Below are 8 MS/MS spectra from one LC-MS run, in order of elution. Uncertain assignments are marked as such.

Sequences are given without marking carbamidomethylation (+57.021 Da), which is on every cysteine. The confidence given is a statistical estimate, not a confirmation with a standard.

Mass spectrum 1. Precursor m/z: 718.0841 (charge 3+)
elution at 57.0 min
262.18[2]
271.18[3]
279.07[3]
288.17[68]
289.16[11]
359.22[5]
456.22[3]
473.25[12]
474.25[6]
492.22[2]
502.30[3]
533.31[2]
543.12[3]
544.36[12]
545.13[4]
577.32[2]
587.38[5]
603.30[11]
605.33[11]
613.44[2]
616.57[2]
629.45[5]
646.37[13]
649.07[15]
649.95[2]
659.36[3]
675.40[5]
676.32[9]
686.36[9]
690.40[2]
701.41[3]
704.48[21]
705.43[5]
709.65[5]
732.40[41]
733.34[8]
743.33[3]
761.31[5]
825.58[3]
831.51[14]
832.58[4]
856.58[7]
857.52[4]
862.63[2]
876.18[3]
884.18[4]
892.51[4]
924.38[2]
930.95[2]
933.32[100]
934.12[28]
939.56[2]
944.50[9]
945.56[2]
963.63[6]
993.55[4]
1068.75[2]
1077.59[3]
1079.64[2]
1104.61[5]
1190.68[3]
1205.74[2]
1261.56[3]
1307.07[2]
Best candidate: RFAQLLAQRPDLQIVDIR 0.90
Theoretical neutral mass: 2151.2277 Da; Matched intensity: 38%; Bonds covered: 6 of 17; Source protein: Porphobilinogen deaminase (hemC, U1FB91)
Assignments:
262.18[2] ?
271.18[3] y2-NH3
279.07[3] ?
288.17[68] y2
289.16[11] ?
359.22[5] ?
456.22[3] ?
473.25[12] ?
474.25[6] ?
492.22[2] ?
502.30[3] y4
533.31[2] ?
543.12[3] b9 2+
544.36[12] ?
545.13[4] ?
577.32[2] ?
587.38[5] ?
603.30[11] ?
605.33[11] ?
613.44[2] ?
616.57[2] ?
629.45[5] ?
646.37[13] ?
649.07[15] b11 2+
649.95[2] ?
659.36[3] ?
675.40[5] ?
676.32[9] ?
686.36[9] ?
690.40[2] ?
701.41[3] ?
704.48[21] ?
705.43[5] ?
709.65[5] ?
732.40[41] ?
733.34[8] ?
743.33[3] y6
761.31[5] ?
825.58[3] y14 2+
831.51[14] ?
832.58[4] ?
856.58[7] y7
857.52[4] y7 13C
862.63[2] ?
876.18[3] ?
884.18[4] ?
892.51[4] ?
924.38[2] ?
930.95[2] ?
933.32[100] b16 2+
934.12[28] ?
939.56[2] ?
944.50[9] ?
945.56[2] ?
963.63[6] ?
993.55[4] ?
1068.75[2] y9
1077.59[3] ?
1079.64[2] ?
1104.61[5] ?
1190.68[3] ?
1205.74[2] ?
1261.56[3] ?
1307.07[2] ?

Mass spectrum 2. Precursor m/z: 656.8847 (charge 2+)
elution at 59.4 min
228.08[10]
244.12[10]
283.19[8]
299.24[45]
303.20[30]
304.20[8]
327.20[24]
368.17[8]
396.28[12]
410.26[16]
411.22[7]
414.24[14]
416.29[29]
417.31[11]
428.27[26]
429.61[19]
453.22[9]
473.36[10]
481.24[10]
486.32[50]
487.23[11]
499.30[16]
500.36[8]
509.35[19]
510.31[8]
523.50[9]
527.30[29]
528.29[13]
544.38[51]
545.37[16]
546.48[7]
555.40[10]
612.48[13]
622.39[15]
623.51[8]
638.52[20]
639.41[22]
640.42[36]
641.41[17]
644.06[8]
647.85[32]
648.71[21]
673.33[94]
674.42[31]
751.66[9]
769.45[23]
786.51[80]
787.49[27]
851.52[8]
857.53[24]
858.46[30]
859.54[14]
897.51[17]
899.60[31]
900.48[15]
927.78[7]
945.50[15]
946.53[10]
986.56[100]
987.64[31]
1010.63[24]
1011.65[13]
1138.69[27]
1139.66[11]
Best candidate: IGGVSLLEQLQR 0.99
Theoretical neutral mass: 1311.7510 Da; Matched intensity: 69%; Bonds covered: 9 of 11
Assignments:
228.08[10] b3
244.12[10] ?
283.19[8] ?
299.24[45] a4
303.20[30] y2
304.20[8] ?
327.20[24] b4
368.17[8] ?
396.28[12] b5-H2O
410.26[16] ?
411.22[7] ?
414.24[14] b5
416.29[29] y3
417.31[11] y3 13C
428.27[26] ?
429.61[19] ?
453.22[9] ?
473.36[10] ?
481.24[10] ?
486.32[50] ?
487.23[11] ?
499.30[16] a6
500.36[8] ?
509.35[19] b6-H2O
510.31[8] b6-H2O 13C
523.50[9] ?
527.30[29] b6
528.29[13] b6 13C
544.38[51] y4
545.37[16] y4 13C
546.48[7] ?
555.40[10] ?
612.48[13] ?
622.39[15] b7-H2O
623.51[8] b7-H2O 13C
638.52[20] ?
639.41[22] ?
640.42[36] b7
641.41[17] b7 13C
644.06[8] ?
647.85[32] p-H2O 2+
648.71[21] ?
673.33[94] y5
674.42[31] y5 13C
751.66[9] ?
769.45[23] b8
786.51[80] y6
787.49[27] y6 13C
851.52[8] ?
857.53[24] ?
858.46[30] ?
859.54[14] ?
897.51[17] b9
899.60[31] y7
900.48[15] y7 13C
927.78[7] ?
945.50[15] ?
946.53[10] ?
986.56[100] y8
987.64[31] y8 13C
1010.63[24] b10
1011.65[13] b10 13C
1138.69[27] b11
1139.66[11] b11 13C

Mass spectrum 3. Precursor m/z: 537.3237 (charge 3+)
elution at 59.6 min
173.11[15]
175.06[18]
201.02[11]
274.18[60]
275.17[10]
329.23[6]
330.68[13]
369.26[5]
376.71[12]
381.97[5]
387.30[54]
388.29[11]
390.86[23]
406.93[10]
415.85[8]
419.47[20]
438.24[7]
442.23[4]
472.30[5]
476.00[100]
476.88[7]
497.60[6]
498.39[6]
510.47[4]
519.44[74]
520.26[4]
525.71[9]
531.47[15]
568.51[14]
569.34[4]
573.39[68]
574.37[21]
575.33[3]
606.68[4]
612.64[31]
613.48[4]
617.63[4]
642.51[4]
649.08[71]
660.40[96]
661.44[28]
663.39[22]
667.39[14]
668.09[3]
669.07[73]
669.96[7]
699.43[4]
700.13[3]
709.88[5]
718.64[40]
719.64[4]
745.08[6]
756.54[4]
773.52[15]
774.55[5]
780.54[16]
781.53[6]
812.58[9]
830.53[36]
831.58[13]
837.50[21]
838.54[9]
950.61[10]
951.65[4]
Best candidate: VLRPGGSLGLSWLVR 0.99
Theoretical neutral mass: 1608.9464 Da; Matched intensity: 77%; Bonds covered: 9 of 14
Assignments:
173.11[15] ?
175.06[18] y1
201.02[11] ?
274.18[60] y2
275.17[10] ?
329.23[6] ?
330.68[13] y5 2+
369.26[5] ?
376.71[12] ?
381.97[5] ?
387.30[54] y3
388.29[11] y3 13C
390.86[23] b8 2+
406.93[10] y7-H2O 2+
415.85[8] y7 2+
419.47[20] b9 2+
438.24[7] ?
442.23[4] ?
472.30[5] y8 2+
476.00[100] b10 2+
476.88[7] ?
497.60[6] ?
498.39[6] ?
510.47[4] ?
519.44[74] b11 2+
520.26[4] ?
525.71[9] ?
531.47[15] p-H2O 3+
568.51[14] ?
569.34[4] ?
573.39[68] y4
574.37[21] y4 13C
575.33[3] ?
606.68[4] ?
612.64[31] b12 2+
613.48[4] ?
617.63[4] ?
642.51[4] ?
649.08[71] ?
660.40[96] y5
661.44[28] y5 13C
663.39[22] ?
667.39[14] b7
668.09[3] ?
669.07[73] b13 2+
669.96[7] ?
699.43[4] y13 2+
700.13[3] ?
709.88[5] ?
718.64[40] b14 2+
719.64[4] ?
745.08[6] ?
756.54[4] ?
773.52[15] y6
774.55[5] y6 13C
780.54[16] b8
781.53[6] b8 13C
812.58[9] ?
830.53[36] y7
831.58[13] y7 13C
837.50[21] b9
838.54[9] b9 13C
950.61[10] b10
951.65[4] b10 13C

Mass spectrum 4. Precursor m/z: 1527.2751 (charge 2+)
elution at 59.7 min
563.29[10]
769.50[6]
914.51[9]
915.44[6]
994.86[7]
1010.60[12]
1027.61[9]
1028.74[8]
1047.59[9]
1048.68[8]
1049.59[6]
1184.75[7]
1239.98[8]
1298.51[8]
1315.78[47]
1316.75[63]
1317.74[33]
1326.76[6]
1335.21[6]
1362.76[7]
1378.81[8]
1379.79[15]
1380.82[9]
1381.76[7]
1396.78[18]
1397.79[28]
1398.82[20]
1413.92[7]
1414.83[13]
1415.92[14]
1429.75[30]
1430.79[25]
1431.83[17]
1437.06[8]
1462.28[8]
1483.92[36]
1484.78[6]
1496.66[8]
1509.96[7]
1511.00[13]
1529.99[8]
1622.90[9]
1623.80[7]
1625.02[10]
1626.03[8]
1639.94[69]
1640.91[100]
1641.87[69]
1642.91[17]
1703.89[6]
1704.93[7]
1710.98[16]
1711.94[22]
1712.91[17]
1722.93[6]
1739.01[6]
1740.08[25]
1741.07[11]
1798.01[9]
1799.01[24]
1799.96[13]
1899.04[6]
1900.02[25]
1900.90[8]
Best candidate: NTDVVVTNAIQTSAPINPGNSGGALVDSEGR 0.90
Theoretical neutral mass: 3052.5061 Da; Matched intensity: 41%; Bonds covered: 10 of 30; Source protein: Peptidase S1 and S6 chymotrypsin/Hap (H641_03038, U1FE16)
Assignments:
563.29[10] y5
769.50[6] ?
914.51[9] b9
915.44[6] b9 13C
994.86[7] ?
1010.60[12] b10-NH3
1027.61[9] b10
1028.74[8] ?
1047.59[9] y11
1048.68[8] ?
1049.59[6] ?
1184.75[7] ?
1239.98[8] ?
1298.51[8] ?
1315.78[47] y14
1316.75[63] ?
1317.74[33] ?
1326.76[6] b13-NH3
1335.21[6] ?
1362.76[7] ?
1378.81[8] ?
1379.79[15] ?
1380.82[9] ?
1381.76[7] ?
1396.78[18] b14-H2O
1397.79[28] b14-NH3
1398.82[20] b14-NH3 13C
1413.92[7] ?
1414.83[13] b14
1415.92[14] b14 13C
1429.75[30] y15
1430.79[25] y15 13C
1431.83[17] ?
1437.06[8] ?
1462.28[8] ?
1483.92[36] a15
1484.78[6] ?
1496.66[8] ?
1509.96[7] ?
1511.00[13] ?
1529.99[8] ?
1622.90[9] y17-NH3
1623.80[7] y17-NH3 13C
1625.02[10] b16
1626.03[8] b16 13C
1639.94[69] y17
1640.91[100] ?
1641.87[69] ?
1642.91[17] ?
1703.89[6] ?
1704.93[7] ?
1710.98[16] y18
1711.94[22] ?
1712.91[17] ?
1722.93[6] ?
1739.01[6] b17
1740.08[25] ?
1741.07[11] ?
1798.01[9] y19
1799.01[24] ?
1799.96[13] ?
1899.04[6] y20
1900.02[25] ?
1900.90[8] ?

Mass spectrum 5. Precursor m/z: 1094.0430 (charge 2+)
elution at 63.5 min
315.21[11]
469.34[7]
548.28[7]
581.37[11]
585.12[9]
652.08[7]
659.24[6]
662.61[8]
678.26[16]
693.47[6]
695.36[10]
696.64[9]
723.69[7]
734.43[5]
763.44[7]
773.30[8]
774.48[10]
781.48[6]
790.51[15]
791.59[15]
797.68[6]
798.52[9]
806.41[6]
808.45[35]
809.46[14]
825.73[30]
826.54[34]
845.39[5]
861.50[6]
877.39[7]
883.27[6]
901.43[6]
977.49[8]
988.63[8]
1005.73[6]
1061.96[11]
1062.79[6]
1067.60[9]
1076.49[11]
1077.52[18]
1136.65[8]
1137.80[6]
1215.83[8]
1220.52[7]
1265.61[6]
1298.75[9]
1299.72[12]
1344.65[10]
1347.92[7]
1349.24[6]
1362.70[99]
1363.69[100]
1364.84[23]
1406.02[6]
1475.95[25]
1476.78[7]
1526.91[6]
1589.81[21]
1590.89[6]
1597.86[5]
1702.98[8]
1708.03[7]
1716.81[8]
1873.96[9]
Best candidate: AGLNEINLPEMQAGSSIM[Oxidation]PAK 0.98
Theoretical neutral mass: 2186.0711 Da; Matched intensity: 54%; Bonds covered: 9 of 20; Source protein: Aspartate ammonia-lyase (aspA, U1EXG3)
Assignments:
315.21[11] y3
469.34[7] ?
548.28[7] ?
581.37[11] b6-NH3
585.12[9] ?
652.08[7] ?
659.24[6] ?
662.61[8] ?
678.26[16] ?
693.47[6] ?
695.36[10] b7-NH3
696.64[9] ?
723.69[7] ?
734.43[5] ?
763.44[7] ?
773.30[8] ?
774.48[10] ?
781.48[6] ?
790.51[15] ?
791.59[15] ?
797.68[6] ?
798.52[9] ?
806.41[6] y8
808.45[35] b8-NH3
809.46[14] b8-NH3 13C
825.73[30] b8
826.54[34] ?
845.39[5] ?
861.50[6] ?
877.39[7] y9
883.27[6] ?
901.43[6] ?
977.49[8] ?
988.63[8] ?
1005.73[6] ?
1061.96[11] ?
1062.79[6] ?
1067.60[9] ?
1076.49[11] ?
1077.52[18] ?
1136.65[8] y11
1137.80[6] y11 13C
1215.83[8] ?
1220.52[7] ?
1265.61[6] y12
1298.75[9] ?
1299.72[12] ?
1344.65[10] y13-H2O
1347.92[7] ?
1349.24[6] ?
1362.70[99] y13
1363.69[100] b13-H2O
1364.84[23] b13-H2O 13C
1406.02[6] ?
1475.95[25] y14
1476.78[7] y14 13C
1526.91[6] ?
1589.81[21] y15
1590.89[6] y15 13C
1597.86[5] ?
1702.98[8] y16
1708.03[7] b17-H2O
1716.81[8] ?
1873.96[9] ?

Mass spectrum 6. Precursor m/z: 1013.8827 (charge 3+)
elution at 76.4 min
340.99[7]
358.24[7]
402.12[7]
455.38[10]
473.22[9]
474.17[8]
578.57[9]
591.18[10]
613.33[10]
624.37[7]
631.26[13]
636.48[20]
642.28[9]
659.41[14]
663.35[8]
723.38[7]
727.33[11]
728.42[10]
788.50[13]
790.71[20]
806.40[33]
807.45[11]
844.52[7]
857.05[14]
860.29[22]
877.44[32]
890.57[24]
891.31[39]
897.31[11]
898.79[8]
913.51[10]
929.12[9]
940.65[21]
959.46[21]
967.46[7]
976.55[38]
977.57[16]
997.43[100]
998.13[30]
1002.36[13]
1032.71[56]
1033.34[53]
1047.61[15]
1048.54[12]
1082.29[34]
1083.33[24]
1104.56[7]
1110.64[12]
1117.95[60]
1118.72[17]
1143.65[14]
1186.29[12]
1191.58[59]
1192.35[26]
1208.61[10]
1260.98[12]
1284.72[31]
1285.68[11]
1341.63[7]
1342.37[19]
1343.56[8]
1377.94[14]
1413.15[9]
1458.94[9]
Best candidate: TNAADWFAVANVAEGQELIAAGITRPILK 0.90
Theoretical neutral mass: 3038.6189 Da; Matched intensity: 54%; Bonds covered: 11 of 28; Source protein: Alanine racemase (L860_12780, A0A9X5LRT5)
Assignments:
340.99[7] ?
358.24[7] b4
402.12[7] ?
455.38[10] b5-H2O
473.22[9] b5
474.17[8] ?
578.57[9] ?
591.18[10] ?
613.33[10] ?
624.37[7] ?
631.26[13] ?
636.48[20] ?
642.28[9] b6-NH3
659.41[14] b6
663.35[8] ?
723.38[7] ?
727.33[11] y6
728.42[10] ?
788.50[13] ?
790.71[20] y15 2+
806.40[33] b7
807.45[11] b7 13C
844.52[7] ?
857.05[14] ?
860.29[22] ?
877.44[32] b8
890.57[24] y17 2+
891.31[39] ?
897.31[11] ?
898.79[8] ?
913.51[10] ?
929.12[9] ?
940.65[21] ?
959.46[21] b9-NH3
967.46[7] ?
976.55[38] b9
977.57[16] b9 13C
997.43[100] y19 2+
998.13[30] ?
1002.36[13] ?
1032.71[56] y20 2+
1033.34[53] ?
1047.61[15] b10
1048.54[12] b10 13C
1082.29[34] y21 2+
1083.33[24] ?
1104.56[7] ?
1110.64[12] ?
1117.95[60] y22 2+
1118.72[17] ?
1143.65[14] b11-H2O
1186.29[12] ?
1191.58[59] y23 2+
1192.35[26] ?
1208.61[10] ?
1260.98[12] ?
1284.72[31] y24 2+
1285.68[11] ?
1341.63[7] y25 2+
1342.37[19] ?
1343.56[8] ?
1377.94[14] ?
1413.15[9] y27 2+
1458.94[9] ?

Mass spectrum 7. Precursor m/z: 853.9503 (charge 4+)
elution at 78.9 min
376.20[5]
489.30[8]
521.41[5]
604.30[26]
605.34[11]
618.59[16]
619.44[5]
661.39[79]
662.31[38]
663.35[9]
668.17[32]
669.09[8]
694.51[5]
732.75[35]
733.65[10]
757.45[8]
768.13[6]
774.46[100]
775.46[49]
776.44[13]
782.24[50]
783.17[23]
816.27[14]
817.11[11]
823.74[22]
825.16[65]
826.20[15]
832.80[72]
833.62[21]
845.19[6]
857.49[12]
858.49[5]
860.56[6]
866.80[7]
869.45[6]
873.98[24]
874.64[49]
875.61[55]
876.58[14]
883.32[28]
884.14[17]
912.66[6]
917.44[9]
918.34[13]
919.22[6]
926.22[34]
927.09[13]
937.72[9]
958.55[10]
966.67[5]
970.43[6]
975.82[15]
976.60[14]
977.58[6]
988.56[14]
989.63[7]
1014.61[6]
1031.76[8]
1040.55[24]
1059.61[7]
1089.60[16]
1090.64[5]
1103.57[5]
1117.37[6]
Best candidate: KANPGLLEPLMAVEVTTPEDYLGTVIGDLNSR 0.45 or KANPGLLEPLMAVEVTTPEDYLGTVIGDINSR 0.45
These differ only by I and L, which have the same mass.
Assignments, assuming the first:
376.20[5] y3
489.30[8] y4
521.41[5] ?
604.30[26] y5
605.34[11] y5 13C
618.59[16] b12 2+
619.44[5] ?
661.39[79] y6
662.31[38] y6 13C
663.35[9] ?
668.17[32] b13 2+
669.09[8] ?
694.51[5] b7
732.75[35] b14 2+
733.65[10] ?
757.45[8] y7-NH3
768.13[6] ?
774.46[100] y7
775.46[49] y7 13C
776.44[13] ?
782.24[50] b15 2+
783.17[23] ?
816.27[14] ?
817.11[11] ?
823.74[22] b16-H2O 2+ or b8
825.16[65] y15 2+
826.20[15] ?
832.80[72] b16 2+
833.62[21] ?
845.19[6] ?
857.49[12] ?
858.49[5] ?
860.56[6] ?
866.80[7] ?
869.45[6] ?
873.98[24] b17-H2O 2+
874.64[49] ?
875.61[55] y16 2+
876.58[14] ?
883.32[28] b17 2+
884.14[17] ?
912.66[6] ?
917.44[9] ?
918.34[13] ?
919.22[6] ?
926.22[34] y17 2+
927.09[13] ?
937.72[9] ?
958.55[10] ?
966.67[5] y18-H2O 2+
970.43[6] ?
975.82[15] y18 2+
976.60[14] ?
977.58[6] ?
988.56[14] ?
989.63[7] ?
1014.61[6] y10-NH3
1031.76[8] ?
1040.55[24] ?
1059.61[7] ?
1089.60[16] y20 2+
1090.64[5] ?
1103.57[5] ?
1117.37[6] ?

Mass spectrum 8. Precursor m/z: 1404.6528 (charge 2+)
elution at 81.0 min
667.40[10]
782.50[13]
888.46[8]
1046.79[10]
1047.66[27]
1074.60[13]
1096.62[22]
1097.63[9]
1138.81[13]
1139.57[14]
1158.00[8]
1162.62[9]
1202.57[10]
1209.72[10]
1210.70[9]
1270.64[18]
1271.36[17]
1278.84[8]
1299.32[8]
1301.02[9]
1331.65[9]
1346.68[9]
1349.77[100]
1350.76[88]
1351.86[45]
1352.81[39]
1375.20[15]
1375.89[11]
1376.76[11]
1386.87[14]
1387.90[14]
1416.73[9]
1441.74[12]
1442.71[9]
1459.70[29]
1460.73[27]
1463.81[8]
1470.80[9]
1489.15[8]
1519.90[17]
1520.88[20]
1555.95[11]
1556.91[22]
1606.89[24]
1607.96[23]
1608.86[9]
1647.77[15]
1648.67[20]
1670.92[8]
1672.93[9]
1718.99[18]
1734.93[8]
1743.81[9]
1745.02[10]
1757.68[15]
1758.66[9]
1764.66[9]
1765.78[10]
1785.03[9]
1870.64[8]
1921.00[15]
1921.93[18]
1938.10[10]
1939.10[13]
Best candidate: VDDWGEWWQSGLPLDEIDTYLDR 0.99
Theoretical neutral mass: 2807.2715 Da; Matched intensity: 46%; Bonds covered: 11 of 22; Source protein: CRISPR-associated protein CasA (L860_05635, A0A9X5LVB2)
Assignments:
667.40[10] y5
782.50[13] y6
888.46[8] b7
1046.79[10] ?
1047.66[27] ?
1074.60[13] b8
1096.62[22] ?
1097.63[9] ?
1138.81[13] ?
1139.57[14] y9
1158.00[8] ?
1162.62[9] ?
1202.57[10] b9
1209.72[10] ?
1210.70[9] ?
1270.64[18] ?
1271.36[17] ?
1278.84[8] ?
1299.32[8] ?
1301.02[9] ?
1331.65[9] ?
1346.68[9] b11
1349.77[100] y11
1350.76[88] y11 13C
1351.86[45] ?
1352.81[39] ?
1375.20[15] ?
1375.89[11] ?
1376.76[11] ?
1386.87[14] ?
1387.90[14] ?
1416.73[9] ?
1441.74[12] b12-H2O
1442.71[9] ?
1459.70[29] b12
1460.73[27] b12 13C
1463.81[8] ?
1470.80[9] ?
1489.15[8] ?
1519.90[17] y13
1520.88[20] y13 13C
1555.95[11] ?
1556.91[22] b13
1606.89[24] y14
1607.96[23] y14 13C
1608.86[9] ?
1647.77[15] ?
1648.67[20] ?
1670.92[8] ?
1672.93[9] ?
1718.99[18] ?
1734.93[8] y15
1743.81[9] ?
1745.02[10] ?
1757.68[15] ?
1758.66[9] ?
1764.66[9] ?
1765.78[10] ?
1785.03[9] b15
1870.64[8] ?
1921.00[15] y16
1921.93[18] y16 13C
1938.10[10] ?
1939.10[13] ?

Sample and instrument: organism=Cutibacterium granulosum DSM 20700. The sample was digested using trypsin. Recorded with CID fragmentation (instrument: Orbitrap Fusion Lumos). Expect fragment mass errors of up to 0.5 m/z.